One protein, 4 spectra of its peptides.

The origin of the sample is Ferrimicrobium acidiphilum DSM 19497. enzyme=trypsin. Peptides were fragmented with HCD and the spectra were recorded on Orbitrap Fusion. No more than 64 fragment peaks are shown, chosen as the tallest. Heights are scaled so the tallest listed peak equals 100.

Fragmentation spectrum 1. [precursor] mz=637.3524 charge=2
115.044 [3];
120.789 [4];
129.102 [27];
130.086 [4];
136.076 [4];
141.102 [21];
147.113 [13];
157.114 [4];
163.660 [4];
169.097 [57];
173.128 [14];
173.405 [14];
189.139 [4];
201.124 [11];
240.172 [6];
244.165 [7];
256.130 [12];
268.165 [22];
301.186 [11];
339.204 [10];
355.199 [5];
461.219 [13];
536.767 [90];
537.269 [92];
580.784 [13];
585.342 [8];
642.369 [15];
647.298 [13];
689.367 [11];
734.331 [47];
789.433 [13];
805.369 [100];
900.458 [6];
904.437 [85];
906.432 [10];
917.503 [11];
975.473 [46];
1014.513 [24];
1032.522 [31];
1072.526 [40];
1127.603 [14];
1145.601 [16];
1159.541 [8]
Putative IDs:
- KLDQFGPPMIK (confidence 99%)
Peak annotations: y1-H2O (129.102), y1-NH3 (130.086), y1 (147.113), b3-H2O (339.204), y5 (585.342), y6 (642.369), b6 (689.367), y7 (789.433), y8-NH3 (900.458), y8 (917.503), b9 (1014.513), y9 (1032.522), b10 (1127.603), y10 (1145.601)

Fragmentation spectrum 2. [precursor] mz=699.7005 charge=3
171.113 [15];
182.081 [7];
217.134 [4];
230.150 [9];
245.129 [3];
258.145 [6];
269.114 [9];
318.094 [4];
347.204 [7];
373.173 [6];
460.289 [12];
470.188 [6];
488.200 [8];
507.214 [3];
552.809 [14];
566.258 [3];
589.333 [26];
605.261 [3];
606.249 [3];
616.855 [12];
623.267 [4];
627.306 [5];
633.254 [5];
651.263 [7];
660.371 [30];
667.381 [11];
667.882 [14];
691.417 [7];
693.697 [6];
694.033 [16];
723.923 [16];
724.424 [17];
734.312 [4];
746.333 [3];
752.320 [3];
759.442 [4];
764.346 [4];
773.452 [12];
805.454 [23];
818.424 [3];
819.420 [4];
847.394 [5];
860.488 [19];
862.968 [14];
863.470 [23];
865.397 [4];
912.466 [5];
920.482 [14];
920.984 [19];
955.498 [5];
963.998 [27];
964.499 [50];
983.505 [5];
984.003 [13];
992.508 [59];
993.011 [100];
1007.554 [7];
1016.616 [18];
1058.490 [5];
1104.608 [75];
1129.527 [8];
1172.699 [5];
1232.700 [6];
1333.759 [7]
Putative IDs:
- LGSDDYLTKPFSLAELTAR (confidence 99%)
Peak annotations: b2 (171.113), PF-CO internal (217.134), a3 (230.150), PF internal (245.129), b3 (258.145), SDD internal (318.094), y3 (347.204), b4 (373.173), y4 (460.289), b5-H2O (470.188), b5 (488.200), DDYL internal (507.214), y10^2 (552.809), y5 (589.333), y11^2 (616.855), a6 (623.267), b6-H2O (633.254), b6 (651.263), y6 (660.371), y12^2 (667.381), y12^2 13C (667.882), prec-H2O^3 (693.697), prec-NH3^3 (694.033), y13^2 (723.923), y13^2 13C (724.424), b7-H2O (746.333), b7 (764.346), y7 (773.452), y14^2 (805.454), b8-H2O (847.394), y8 (860.488), y15^2 (862.968), y15^2 13C (863.470), b8 (865.397), y16^2 (920.482), y16^2 13C (920.984), y17^2 (963.998), y17^2 13C (964.499), y18-H2O^2 (983.505), y18-NH3^2 (984.003), y18^2 (992.508), y18^2 13C (993.011), y9 (1007.554), y10 (1104.608), y11 (1232.700), y12 (1333.759)

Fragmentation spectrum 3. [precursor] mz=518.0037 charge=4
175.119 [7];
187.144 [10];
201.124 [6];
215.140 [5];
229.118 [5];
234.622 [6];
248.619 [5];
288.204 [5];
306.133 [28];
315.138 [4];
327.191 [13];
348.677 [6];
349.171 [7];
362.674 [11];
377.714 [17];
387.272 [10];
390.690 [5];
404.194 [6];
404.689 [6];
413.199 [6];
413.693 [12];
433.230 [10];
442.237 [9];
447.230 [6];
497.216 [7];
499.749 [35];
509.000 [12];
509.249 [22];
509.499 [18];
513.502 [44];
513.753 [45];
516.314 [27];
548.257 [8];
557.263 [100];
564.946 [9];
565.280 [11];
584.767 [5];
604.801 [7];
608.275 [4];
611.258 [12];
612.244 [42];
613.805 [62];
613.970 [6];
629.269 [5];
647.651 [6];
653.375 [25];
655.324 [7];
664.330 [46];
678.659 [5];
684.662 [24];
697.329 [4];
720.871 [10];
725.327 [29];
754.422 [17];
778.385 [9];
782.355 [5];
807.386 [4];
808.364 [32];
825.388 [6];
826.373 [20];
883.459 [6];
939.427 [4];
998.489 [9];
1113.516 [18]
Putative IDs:
- QTFHDLTLDDETHEVLR (confidence 99%)
Peak annotations: y1 (175.119), LT-CO internal (187.144), DL-CO internal (201.124), LT internal (215.140), DL internal (229.118), b4-H2O^2 (248.619), y2 (288.204), b5-H2O^2 (306.133), b5^2 (315.138), y5^2 (327.191), b6-H2O^2 (362.674), y6^2 (377.714), y3 (387.272), b7-H2O^2 (413.199), b7-NH3^2 (413.693), y7-H2O^2 (433.230), y7^2 (442.237), b4-NH3 (497.216), y8^2 (499.749), prec-H2O^4 (513.502), prec-NH3^4 (513.753), y4 (516.314), y9-H2O^2 (548.257), y9^2 (557.263), y14^3 (564.946), y14^3 13C (565.280), b10-H2O^2 (584.767), y10-H2O^2 (604.801), b5-H2O (611.258), b5-NH3 (612.244), y10^2 (613.805), y15^3 (613.970), b5 (629.269), y16^3 (647.651), y5 (653.375), y11-H2O^2 (655.324), y11^2 (664.330), y12^2 (720.871), b6-NH3 (725.327), y6 (754.422), y13^2 (778.385), b7-H2O (825.388), b7-NH3 (826.373), y7 (883.459), b16-NH3^2 (939.427), y8 (998.489), y9 (1113.516)

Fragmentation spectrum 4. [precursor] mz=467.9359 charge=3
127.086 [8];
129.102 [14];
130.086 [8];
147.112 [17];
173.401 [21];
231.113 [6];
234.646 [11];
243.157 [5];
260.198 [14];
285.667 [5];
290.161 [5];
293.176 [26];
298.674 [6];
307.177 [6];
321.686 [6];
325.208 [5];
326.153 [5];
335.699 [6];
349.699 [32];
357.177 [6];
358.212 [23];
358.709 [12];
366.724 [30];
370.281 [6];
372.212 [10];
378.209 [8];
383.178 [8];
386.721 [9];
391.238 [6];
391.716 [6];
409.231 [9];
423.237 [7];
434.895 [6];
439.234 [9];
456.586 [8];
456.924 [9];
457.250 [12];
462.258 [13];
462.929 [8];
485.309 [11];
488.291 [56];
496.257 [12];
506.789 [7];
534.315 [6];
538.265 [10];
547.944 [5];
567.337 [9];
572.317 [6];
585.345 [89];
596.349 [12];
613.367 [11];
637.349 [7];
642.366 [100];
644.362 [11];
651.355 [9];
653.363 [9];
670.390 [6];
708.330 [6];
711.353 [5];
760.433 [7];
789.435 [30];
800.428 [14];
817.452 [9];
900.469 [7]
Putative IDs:
- KKLDQFGPPMIK (confidence 99%)
Peak annotations: b2^2 (129.102), y1-NH3 (130.086), y1 (147.112), b4-NH3^2 (234.646), b4^2 (243.157), y2 (260.198), y5^2 (293.176), b5-NH3^2 (298.674), y6^2 (321.686), PPM internal (326.153), LDQ internal (357.177), b3 (370.281), b6-NH3^2 (372.212), GPPM internal (383.178), y3 (391.238), b7^2 (409.231), PPMI internal (439.234), prec-NH3^3 (462.258), b4 (485.309), y4 (488.291), y5 (585.345), b5-NH3 (596.349), b5 (613.367), y11^2 (637.349), y6 (642.366), b6 (760.433), y7 (789.435), b7-NH3 (800.428), b7 (817.452), y8-NH3 (900.469)

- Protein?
  Putative transcriptional regulatory protein TcrX (tcrX, A0A0D8FY53).

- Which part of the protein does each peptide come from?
  LGSDDYLTKPFSLAELTAR (104-122), QTFHDLTLDDETHEVLR (140-156), KKLDQFGPPMIK (212-223), KLDQFGPPMIK (213-223).

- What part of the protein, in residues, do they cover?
  48 of 240 amino acid residues (20%).